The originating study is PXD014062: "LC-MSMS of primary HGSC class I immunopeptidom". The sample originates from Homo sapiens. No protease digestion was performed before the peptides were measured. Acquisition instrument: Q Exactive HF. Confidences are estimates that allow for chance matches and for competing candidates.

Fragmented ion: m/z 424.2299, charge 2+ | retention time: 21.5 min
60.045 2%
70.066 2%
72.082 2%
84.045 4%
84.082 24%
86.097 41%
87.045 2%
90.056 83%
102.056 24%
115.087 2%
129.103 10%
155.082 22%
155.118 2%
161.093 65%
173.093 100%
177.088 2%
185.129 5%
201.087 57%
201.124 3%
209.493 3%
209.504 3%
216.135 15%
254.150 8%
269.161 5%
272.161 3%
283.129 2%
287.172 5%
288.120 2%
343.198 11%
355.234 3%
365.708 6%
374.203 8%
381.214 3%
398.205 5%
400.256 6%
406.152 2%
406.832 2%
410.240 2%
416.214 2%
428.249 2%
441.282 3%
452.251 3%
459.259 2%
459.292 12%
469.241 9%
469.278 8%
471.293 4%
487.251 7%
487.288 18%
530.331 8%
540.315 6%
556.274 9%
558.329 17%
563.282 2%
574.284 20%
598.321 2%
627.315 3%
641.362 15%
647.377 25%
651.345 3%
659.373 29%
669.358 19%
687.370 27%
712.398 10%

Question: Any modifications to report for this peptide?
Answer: No modification to report.

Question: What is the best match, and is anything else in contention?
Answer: AESKASLAA [0.99]

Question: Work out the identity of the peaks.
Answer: 90.06 [y_1], 161.09 [y_2], 647.38 [y_7], 201.09 [b_2], 288.12 [b_3], 416.21 [b_4], 487.25 [b_5], 574.28 [b_6], 687.37 [b_7], 343.20 [y_4-H2O], 272.16 [y_6-NH3^2], 398.21 [b_4-H2O], 469.24 [b_5-H2O], 556.27 [b_6-H2O], 669.36 [b_7-H2O], 173.09 [a_2], 459.26 [a_5], 659.37 [a_7], 185.13 [int. LA], 201.12 [int. SL], 216.14 [int. SK], 269.16 [int. SKA-H2O], 287.17 [int. SKA], 374.20 [int. SKAS], 400.26 [int. KASL], 60.05 [imm S], 84.05 [imm E-H2O], 84.08 [imm K-NH3], 86.10 [imm L/I], 102.06 [imm E]